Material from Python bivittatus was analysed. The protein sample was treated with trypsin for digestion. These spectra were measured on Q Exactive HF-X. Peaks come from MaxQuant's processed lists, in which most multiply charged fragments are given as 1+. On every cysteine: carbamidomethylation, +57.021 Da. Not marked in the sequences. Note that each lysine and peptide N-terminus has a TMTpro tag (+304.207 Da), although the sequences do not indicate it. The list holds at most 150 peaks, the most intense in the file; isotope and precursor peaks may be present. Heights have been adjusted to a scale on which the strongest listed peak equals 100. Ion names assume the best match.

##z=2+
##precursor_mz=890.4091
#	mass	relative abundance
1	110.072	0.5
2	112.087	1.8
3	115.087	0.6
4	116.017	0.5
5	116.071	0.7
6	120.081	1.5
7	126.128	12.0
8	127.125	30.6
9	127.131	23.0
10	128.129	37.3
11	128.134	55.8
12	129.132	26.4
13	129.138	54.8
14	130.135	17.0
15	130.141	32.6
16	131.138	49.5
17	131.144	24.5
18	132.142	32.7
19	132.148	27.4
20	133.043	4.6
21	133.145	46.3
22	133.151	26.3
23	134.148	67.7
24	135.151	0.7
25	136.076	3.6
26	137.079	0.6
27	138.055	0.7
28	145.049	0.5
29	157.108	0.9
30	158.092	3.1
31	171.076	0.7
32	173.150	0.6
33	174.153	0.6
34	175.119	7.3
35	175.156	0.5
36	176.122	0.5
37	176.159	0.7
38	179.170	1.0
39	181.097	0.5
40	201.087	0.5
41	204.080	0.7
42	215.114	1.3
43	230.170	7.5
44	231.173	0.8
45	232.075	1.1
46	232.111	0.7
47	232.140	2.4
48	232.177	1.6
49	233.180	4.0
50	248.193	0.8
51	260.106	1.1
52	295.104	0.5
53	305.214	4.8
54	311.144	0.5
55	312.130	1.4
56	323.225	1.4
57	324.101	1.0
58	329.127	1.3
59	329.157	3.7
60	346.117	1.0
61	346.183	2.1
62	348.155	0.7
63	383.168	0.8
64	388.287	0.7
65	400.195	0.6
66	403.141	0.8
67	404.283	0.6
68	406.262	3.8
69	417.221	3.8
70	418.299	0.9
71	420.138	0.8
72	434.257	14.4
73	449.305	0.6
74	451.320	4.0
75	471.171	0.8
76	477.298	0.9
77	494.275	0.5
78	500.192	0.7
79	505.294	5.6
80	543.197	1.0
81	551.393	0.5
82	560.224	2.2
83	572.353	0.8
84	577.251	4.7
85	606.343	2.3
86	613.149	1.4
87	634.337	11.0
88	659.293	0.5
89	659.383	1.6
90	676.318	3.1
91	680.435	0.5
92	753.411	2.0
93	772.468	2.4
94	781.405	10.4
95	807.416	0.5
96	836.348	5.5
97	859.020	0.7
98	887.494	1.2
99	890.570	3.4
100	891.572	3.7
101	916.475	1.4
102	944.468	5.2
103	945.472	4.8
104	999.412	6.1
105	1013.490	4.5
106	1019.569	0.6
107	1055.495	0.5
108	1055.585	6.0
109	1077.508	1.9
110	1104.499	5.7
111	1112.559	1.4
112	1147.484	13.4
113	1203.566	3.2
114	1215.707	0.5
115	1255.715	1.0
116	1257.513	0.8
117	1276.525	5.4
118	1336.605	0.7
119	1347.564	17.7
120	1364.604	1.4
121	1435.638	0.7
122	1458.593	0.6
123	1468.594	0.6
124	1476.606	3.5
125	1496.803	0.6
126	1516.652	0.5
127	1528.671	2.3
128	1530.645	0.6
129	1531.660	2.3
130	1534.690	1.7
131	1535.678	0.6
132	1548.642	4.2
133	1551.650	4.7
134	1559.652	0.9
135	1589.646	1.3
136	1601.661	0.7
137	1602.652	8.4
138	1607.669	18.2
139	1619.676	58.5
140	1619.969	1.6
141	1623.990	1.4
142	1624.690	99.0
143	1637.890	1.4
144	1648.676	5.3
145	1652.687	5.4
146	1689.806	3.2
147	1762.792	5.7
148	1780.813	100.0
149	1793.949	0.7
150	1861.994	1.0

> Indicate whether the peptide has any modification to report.
Nope.

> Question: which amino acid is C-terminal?
The residue is arginine (R).

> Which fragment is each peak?
134.148 reporter ion, 128.134 reporter ion, 129.138 reporter ion, 131.138 reporter ion, 133.145 reporter ion, 128.129 reporter ion, 132.142 reporter ion, 130.141 reporter ion, 127.125 reporter ion, 132.148 reporter ion, 129.132 reporter ion, 133.151 reporter ion, 131.144 reporter ion, 127.131 reporter ion, 130.135 reporter ion, 434.257 b1, 126.128 reporter ion, 634.337 b3, 781.405 b4, 175.119 y1, 999.412 y8, 1104.499 b6, 505.294 b2, 836.348 y7, 944.468 b5, 945.472 b5 isotope, 305.214 tag ion, 577.251 y5, 133.043 immonium C(cam), 406.262 a1, 417.221 y4, 329.157 y3-NH3, 136.076 immonium Y, 1203.566 b7, 676.318 y6, 158.092 y1-NH3, 232.140 y2, 606.343 a3, 1531.660 b10-NH3, 560.224 y5-NH3, 346.183 y3, 753.411 a4, 112.087 immonium R-NH3, 120.081 immonium F, 916.475 a5, 215.114 y2-NH3, 346.117 internal CAN, 477.298 a2, 157.108 y1-H2O, 1257.513 y10-H2O, 420.138 internal CVC, 471.171 internal FYC, 403.141 internal CANG, 348.155 internal AEF, 135.151 reporter ion, 400.195 y4-NH3, 137.079 immonium Y isotope, 176.122 y1 isotope, 659.293 y6-NH3

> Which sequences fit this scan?
EAEFYCVCANGR
Estimated confidence: high

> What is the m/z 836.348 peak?
At m/z 836.348: y7, corresponding to the last 7 residues (CVCANGR), charge 1+.